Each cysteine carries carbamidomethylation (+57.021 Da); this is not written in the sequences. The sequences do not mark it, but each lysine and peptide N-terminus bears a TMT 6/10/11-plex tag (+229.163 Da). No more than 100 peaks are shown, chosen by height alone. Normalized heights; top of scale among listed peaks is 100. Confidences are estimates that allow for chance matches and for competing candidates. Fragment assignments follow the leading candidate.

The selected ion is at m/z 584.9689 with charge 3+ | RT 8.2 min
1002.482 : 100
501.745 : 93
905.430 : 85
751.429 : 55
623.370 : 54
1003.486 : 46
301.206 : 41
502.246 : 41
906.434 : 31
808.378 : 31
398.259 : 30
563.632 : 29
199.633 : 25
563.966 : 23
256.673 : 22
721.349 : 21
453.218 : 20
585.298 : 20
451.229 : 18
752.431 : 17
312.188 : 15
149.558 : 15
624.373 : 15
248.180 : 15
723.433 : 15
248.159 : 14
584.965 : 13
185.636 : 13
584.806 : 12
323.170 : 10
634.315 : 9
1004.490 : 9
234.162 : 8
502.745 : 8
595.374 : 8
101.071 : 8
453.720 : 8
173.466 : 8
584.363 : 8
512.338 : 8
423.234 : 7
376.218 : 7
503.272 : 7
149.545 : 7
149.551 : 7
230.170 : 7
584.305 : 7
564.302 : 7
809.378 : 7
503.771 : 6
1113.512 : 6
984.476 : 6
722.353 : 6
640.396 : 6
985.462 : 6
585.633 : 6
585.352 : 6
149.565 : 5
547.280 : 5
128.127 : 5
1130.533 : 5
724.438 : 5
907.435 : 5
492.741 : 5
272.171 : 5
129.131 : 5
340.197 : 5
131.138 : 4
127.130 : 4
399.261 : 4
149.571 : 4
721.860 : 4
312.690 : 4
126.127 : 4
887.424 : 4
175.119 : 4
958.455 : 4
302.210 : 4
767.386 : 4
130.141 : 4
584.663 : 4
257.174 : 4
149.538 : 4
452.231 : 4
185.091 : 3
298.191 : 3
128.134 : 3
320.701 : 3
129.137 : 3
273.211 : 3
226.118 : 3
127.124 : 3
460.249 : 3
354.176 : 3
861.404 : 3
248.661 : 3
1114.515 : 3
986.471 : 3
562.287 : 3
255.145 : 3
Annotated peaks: y(1) 175.119, y(2) 272.171, y(4) 460.249, y(5) 547.280, y(6) 634.315, y(7) 721.349, y(8) 808.378, y(9) 905.430, y(9)²⁺ 453.218, y(10) 1002.482, y(10)²⁺ 501.745, y(11) 1130.533, b(1) 301.206, b(2) 398.259, b(4) 623.370, b(5) 751.429, y(2)-NH3 255.145, y(9)-H2O 887.424, y(10)-H2O 984.476, y(10)-NH3 985.462, y(10)-H2O²⁺ 492.741, y(11)-NH3 1113.512, a(1) 273.211, a(4) 595.374, a(5) 723.433, PS internal 185.091, PQ internal 226.118, PPQ internal 323.170, PQQ internal 354.176, PPQQ internal 451.229, imm. Q 101.071, cleaved tag 230.170, reporter 126.127, reporter 127.124, reporter 127.130, reporter 128.127, reporter 128.134, reporter 129.131, reporter 129.137, reporter 130.141, reporter 131.138, b(1) iso1 302.210, b(2) iso1 399.261, PPQQ internal iso1 452.231, y(9)²⁺ iso1 453.720, y(10)²⁺ iso1 502.246, y(10)²⁺ iso2 502.745, b(4) iso1 624.373, y(7) iso1 722.353, a(5) iso1 724.438, b(5) iso1 752.431, y(8) iso1 809.378, y(9) iso1 906.434, y(9) iso2 907.435, y(10)-NH3 iso1 986.471, y(10) iso1 1003.486, y(10) iso2 1004.490, y(11)-NH3 iso1 1114.515
Potential peptides:
1) APPQQPPSSSSSTPR	0.90
Mods: only the fixed ones
Formula: C71[13C]4H122N21[15N]O26
Cleavages seen: 12 of 14
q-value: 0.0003
Protein: Cytochrome oxidase c assembly-domain-containing protein (CTHT_0044980, G0S990)
Residues: 2-16

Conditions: The sample originates from Thermochaetoides thermophila. Experimental condition: strain: CGMCC 3.17990; material: mycelium; medium: CCM medium; time: 3 days growth; temperature: 30, 50 and 55 °C mixed in one TMT set; fraction: 7. Enzyme: trypsin. The mass spectrometer used was Q Exactive Plus, with HCD as the fragmentation method.